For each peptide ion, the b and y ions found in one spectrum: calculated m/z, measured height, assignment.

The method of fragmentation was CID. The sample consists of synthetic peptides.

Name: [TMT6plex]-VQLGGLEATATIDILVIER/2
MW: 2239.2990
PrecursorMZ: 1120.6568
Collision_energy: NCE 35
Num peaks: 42
329.239 8 b1
417.246 7 y3
457.297 35 b2
516.314 6 y4
536.324 1 y9²⁺
570.381 25 b3
571.843 7 y10²⁺
627.403 17 b4
629.398 9 y5
657.885 4 y12²⁺
684.424 32 b5
722.406 1 y13²⁺
742.482 84 y6
778.948 6 y14²⁺
797.508 33 b6
807.459 4 y15²⁺
835.970 2 y16²⁺
857.509 15 y7
892.512 1 y17²⁺
926.551 43 b7
956.541 7 y18²⁺
970.593 12 y8
997.588 100 b8
1071.641 31 y9
1098.636 60 b9
1142.678 16 y10
1169.673 11 b10
1243.726 26 y11
1270.720 9 b11
1314.763 42 y12
1383.804 6 b12
1443.805 33 y13
1498.831 49 b13
1556.889 11 y14
1611.916 10 b14
1613.911 22 y15
1670.932 40 y16
1725.000 7 b15
1784.016 17 y17
1824.068 7 b16
1912.075 11 y18
1937.152 3 b17

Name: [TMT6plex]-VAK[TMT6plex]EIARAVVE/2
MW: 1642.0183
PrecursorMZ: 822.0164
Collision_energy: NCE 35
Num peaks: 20
329.239 4 b1
400.276 1 b2
500.334 3 b5²⁺
535.852 4 b6²⁺
573.336 3 y5
613.903 26 b7²⁺
622.382 1 y9²⁺
644.373 4 y6
649.421 29 b8²⁺
657.901 6 y10²⁺
698.956 100 b9²⁺
748.490 48 b10²⁺
757.534 41 b3
886.499 15 y8
999.660 4 b5
1070.697 4 b6
1243.757 3 y9
1297.836 1 b8
1314.794 9 y10
1396.904 2 b9

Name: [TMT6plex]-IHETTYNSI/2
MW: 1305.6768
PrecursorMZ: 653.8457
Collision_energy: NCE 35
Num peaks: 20
219.134 2 y2
333.177 6 y3
343.254 3 b1
355.705 1 b4²⁺
406.229 12 b5²⁺
480.313 10 b2
482.722 2 y8²⁺
487.761 11 b6²⁺
496.240 6 y4
544.782 89 b7²⁺
588.298 100 b8²⁺
597.288 31 y5
609.356 19 b3
698.336 5 y6
710.403 16 b4
811.451 22 b5
827.378 3 y7
964.437 5 y8
974.514 38 b6
1088.557 6 b7

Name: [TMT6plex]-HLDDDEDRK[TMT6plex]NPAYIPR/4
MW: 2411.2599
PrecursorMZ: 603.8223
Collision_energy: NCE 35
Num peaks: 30
272.172 9 y2
367.229 17 b1
385.256 9 y3
413.201 9 b5²⁺
480.313 17 b2
535.235 9 b7²⁺
548.319 35 y4
566.293 52 b10³⁺
594.359 22 y8²⁺
595.340 91 b3
606.650 13 y13³⁺
613.286 17 b8²⁺
619.356 13 y5
644.992 4 y14³⁺
672.409 13 y9²⁺
710.367 100 b4
716.409 61 y6
729.923 9 y10²⁺
746.723 43 b15³⁺
794.444 9 y11²⁺
825.394 96 b5
830.452 13 y7
851.957 9 y12²⁺
909.471 4 y13²⁺
954.437 30 b6
966.984 4 y14²⁺
1014.513 9 b13²⁺
1023.526 9 y15²⁺
1069.464 22 b7
1071.055 13 b14²⁺